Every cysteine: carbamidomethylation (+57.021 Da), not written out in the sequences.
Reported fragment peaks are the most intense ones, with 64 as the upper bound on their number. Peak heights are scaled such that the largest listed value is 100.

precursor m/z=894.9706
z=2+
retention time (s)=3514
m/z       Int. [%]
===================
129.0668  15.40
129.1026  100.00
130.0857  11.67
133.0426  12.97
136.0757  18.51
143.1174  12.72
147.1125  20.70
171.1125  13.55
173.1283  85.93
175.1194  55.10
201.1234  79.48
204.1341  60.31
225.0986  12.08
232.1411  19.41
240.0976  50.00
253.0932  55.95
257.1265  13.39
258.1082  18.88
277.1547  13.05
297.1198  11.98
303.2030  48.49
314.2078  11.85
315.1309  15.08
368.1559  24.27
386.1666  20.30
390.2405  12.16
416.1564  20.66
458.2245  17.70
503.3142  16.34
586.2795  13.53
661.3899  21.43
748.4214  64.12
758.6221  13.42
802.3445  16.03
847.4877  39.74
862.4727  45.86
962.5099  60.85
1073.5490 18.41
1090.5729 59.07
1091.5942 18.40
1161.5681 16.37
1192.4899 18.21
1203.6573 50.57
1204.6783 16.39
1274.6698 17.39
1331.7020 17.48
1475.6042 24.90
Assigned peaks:
m/z 147.1125: y_1
m/z 204.1341: y_2
m/z 303.2030: y_3
m/z 503.3142: y_5
m/z 661.3899: y_7
m/z 748.4214: y_8
m/z 847.4877: y_9
m/z 962.5099: y_10
m/z 1090.5729: y_11
m/z 1203.6573: y_12
m/z 1331.7020: y_13
m/z 201.1234: b_2
m/z 458.2245: b_4
m/z 586.2795: b_5
m/z 129.1026: y_1-H2O
m/z 130.0857: y_1-NH3
m/z 1073.5490: y_11-NH3
m/z 173.1283: a_2
m/z 240.0976: EQ-H2O internal
m/z 257.1265: QQ internal
m/z 258.1082: EQ internal
m/z 368.1559: EQQ-H2O internal
m/z 386.1666: EQQ internal
Proposed peptides:
* TVEQQLQDVSGTSLVGK (very high, 99%)
Modified residues: none
Molecular formula: C75H129N21O29
Matched intensity: 65%
Cleavages seen: 12 of 16
Observed mass: 1787.927 Da

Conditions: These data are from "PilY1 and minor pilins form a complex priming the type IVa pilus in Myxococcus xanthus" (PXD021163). Sampled organism(s): Myxococcus xanthus DK 1622. Experimental condition: strain: DK1622 derivative. Digestion of the proteins employed trypsin. These spectra were measured on Q Exactive.